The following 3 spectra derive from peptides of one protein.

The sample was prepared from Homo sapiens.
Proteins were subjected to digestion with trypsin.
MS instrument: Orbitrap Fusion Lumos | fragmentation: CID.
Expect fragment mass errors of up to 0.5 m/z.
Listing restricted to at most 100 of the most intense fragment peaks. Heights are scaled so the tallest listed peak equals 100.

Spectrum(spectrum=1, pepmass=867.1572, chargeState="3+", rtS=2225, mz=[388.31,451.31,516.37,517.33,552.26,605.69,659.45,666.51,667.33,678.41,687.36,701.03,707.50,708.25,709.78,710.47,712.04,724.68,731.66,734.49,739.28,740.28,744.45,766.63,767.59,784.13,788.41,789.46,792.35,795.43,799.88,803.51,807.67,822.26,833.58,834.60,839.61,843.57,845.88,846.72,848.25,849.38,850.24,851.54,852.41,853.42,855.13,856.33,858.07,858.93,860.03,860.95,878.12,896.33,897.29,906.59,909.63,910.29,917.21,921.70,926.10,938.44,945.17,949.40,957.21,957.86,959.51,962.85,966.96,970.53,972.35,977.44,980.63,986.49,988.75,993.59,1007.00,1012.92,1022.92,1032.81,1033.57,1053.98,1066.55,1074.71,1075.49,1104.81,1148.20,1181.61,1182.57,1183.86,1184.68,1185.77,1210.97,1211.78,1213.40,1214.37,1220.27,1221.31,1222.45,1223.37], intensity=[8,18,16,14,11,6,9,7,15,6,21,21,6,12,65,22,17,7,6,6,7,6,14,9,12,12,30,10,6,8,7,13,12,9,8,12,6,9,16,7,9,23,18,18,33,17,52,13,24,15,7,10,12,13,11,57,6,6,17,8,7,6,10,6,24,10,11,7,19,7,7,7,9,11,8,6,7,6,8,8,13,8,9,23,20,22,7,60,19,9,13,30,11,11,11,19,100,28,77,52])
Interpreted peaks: y1 451.31, y3 667.33, b4 687.36, b8²⁺ 709.78, y4 766.63, b5 788.41, b5 isotope 789.46, y10²⁺ 807.67, y11²⁺ 858.07, y12²⁺ 906.59, y13²⁺ 957.21, b14²⁺ 966.96, b7 986.49, y15²⁺ 1053.98, y16²⁺ 1104.81, y9 1181.61, y9 isotope 1182.57
Match: (+304.21)-STGHTPTK(+304.21)PSGSSVSEK(+304.21)
Certainty: very strong, 99%

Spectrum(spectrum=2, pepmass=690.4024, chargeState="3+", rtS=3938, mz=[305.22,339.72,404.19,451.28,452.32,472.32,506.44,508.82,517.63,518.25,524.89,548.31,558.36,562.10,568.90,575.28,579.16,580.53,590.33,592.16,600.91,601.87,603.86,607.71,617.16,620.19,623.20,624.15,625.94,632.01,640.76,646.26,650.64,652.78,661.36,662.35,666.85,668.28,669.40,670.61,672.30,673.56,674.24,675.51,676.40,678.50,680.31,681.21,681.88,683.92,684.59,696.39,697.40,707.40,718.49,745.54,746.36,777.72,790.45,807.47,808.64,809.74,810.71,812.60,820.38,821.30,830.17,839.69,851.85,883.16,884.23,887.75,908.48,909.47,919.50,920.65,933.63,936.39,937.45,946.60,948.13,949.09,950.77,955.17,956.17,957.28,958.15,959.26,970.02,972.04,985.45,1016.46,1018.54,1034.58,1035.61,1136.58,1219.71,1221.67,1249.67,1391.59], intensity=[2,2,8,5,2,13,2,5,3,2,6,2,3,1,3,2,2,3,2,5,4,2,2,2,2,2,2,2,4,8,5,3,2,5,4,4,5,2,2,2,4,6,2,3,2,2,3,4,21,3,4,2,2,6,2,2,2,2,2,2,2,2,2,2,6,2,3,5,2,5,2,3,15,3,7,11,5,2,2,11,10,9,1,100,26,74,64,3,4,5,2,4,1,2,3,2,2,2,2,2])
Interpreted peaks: y7²⁺ 568.90, y3 678.50, y9²⁺ 681.88, b3 707.40, y4 807.47, b4 820.38, b4 isotope 821.30, y11²⁺ 839.69, b5 933.63, b11²⁺ 948.13, b6 1034.58, y6 1035.61, y7 1136.58, y8 1249.67
Match: (+304.21)-SWEIITVEEAK(+304.21)R
Certainty: very strong, 99%

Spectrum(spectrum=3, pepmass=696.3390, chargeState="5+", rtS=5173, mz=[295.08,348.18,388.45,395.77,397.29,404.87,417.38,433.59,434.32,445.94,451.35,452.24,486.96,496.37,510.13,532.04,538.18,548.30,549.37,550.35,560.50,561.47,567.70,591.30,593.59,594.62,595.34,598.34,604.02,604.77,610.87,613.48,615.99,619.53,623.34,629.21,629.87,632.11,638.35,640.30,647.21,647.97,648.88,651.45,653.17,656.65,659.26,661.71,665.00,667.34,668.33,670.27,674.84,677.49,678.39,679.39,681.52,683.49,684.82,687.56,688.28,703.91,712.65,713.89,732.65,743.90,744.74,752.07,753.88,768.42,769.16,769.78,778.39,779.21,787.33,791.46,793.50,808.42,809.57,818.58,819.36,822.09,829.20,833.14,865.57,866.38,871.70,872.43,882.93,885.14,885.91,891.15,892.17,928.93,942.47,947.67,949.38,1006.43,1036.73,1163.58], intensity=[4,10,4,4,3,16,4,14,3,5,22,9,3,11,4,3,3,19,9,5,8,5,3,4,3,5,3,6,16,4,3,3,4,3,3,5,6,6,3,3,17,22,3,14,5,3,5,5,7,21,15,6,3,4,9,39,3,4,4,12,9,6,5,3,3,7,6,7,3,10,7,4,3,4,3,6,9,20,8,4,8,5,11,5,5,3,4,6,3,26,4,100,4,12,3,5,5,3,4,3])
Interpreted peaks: b4²⁺ 404.87, y1 451.35, y7²⁺ 496.37, b2 548.30, y9²⁺ 604.02, a3 667.34, b3-NH3 678.39, y12²⁺ 768.42, b11²⁺ 793.50, b4 808.42, b4 isotope 809.57, b5 865.57, b5 isotope 866.38, y22³⁺ 891.15
Match: (+304.21)-ENFLGEDDDFVDLEELSSQTGGGMHK(+304.21)
Certainty: very strong, 99%

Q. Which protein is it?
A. Nuclear receptor coactivator 7 (NCOA7, Q8NI08).

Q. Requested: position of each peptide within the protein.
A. STGHTPTKPSGSSVSEK (354-370), ENFLGEDDDFVDLEELSSQTGGGMHK (407-432), SWEIITVEEAKR (746-757).

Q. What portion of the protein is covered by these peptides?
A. 55 of 942 residues; coverage 6%.